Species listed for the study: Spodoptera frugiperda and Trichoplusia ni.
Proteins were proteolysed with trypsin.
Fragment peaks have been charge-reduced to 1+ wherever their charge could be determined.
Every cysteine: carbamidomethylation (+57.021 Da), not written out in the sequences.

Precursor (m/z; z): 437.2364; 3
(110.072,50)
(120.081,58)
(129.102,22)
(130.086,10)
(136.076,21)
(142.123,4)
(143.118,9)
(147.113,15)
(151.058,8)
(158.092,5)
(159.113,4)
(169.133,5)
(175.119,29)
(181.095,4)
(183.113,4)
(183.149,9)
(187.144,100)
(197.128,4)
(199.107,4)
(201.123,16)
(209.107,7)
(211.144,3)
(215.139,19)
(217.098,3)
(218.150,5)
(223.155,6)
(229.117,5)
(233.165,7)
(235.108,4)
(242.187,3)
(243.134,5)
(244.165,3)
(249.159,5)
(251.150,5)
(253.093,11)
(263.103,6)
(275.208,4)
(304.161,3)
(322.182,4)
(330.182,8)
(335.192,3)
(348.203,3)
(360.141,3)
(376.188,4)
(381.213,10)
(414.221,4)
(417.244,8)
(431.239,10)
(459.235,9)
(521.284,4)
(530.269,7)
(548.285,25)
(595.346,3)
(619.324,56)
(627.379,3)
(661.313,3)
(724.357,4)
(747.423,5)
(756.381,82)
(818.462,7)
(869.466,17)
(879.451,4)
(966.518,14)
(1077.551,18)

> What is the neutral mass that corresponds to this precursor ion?
The calculation (m/z − 1.00728) × 3 returns 1308.687 Da.

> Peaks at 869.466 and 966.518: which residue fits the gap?
The match is proline (P): gap 97.052, residue mass 97.053.

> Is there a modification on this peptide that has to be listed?
Negative.

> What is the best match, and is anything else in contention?
TLEPLHAMLER
Estimated probability: 99%

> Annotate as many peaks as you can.
ion	m/z
Imm-H	110.07
y1-NH3	158.09
y1	175.12
internal PL-CO	183.15
a2	187.14
b2-H2O	197.13
internal PL	211.14
b2	215.14
internal LH-CO	223.16
internal LE	243.13
internal LH	251.15
y2	304.16
internal PLH	348.20
y3	417.24
y4	548.29
y5	619.32
y6	756.38
y7	869.47
y8	966.52
y9-H2O	1077.55

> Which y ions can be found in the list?
y1, y2, y3, y4, y5, y6, y7 and y8.

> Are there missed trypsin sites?
Zero missed sites.

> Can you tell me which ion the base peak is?
What appears at m/z 187.144 is a2, namely the first 2 residues (TL), charge 1+, minus CO.